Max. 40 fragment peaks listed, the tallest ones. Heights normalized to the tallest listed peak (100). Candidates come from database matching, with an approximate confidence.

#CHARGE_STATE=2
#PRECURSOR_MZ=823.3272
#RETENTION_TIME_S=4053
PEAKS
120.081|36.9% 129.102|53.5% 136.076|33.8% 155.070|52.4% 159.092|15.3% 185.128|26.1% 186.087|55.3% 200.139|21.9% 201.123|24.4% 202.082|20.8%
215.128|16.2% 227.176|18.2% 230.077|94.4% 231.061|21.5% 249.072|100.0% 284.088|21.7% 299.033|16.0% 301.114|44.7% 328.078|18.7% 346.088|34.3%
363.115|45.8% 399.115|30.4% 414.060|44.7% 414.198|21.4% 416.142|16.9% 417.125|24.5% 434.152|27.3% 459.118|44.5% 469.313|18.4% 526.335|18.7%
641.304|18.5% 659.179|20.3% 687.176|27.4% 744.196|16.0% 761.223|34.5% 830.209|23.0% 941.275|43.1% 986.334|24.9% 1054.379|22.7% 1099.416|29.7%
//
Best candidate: C[Nethylmaleimide]DDC[Nethylmaleimide]GK[GG]LLANDD (confidence 99%)
Formula: C65H100N18O28S2
Precursor mass error: +0.2 ppm
Intensity explained: 43%
Backbone bonds with an ion: 8 of 11
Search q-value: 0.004
Protein match: UBX domain-containing protein 1 (ubxn-1, Q9TXH9)
Species: Caenorhabditis elegans
Neutral mass: 1644.640 Da
Specificity: one end was not made by the enzyme
Residues the ladder does not order: C1-D3
Interpreted peaks: 231.061 y2-H2O+; 249.072 y2+; 301.114 int(AND); 346.088 y3-NH3+; 363.115 y3+; 414.198 int(LAND); 416.142 y4-H2O+; 417.125 y4-NH3+; 434.152 y4+; 459.118 b3+; 469.313 int(K[GG]LL); 526.335 int(GK[GG]LL); 641.304 int(C[Nethylmaleimide]GK[GG]L); 659.179 a4+; 687.176 b4+; 744.196 b5+; 986.334 b6+; 1099.416 b7+

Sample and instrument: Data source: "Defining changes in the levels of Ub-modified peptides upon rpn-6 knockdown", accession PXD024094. The material is from Caenorhabditis elegans. Proteins were proteolysed with trypsin. MS instrument: Q Exactive HF | fragmentation: HCD.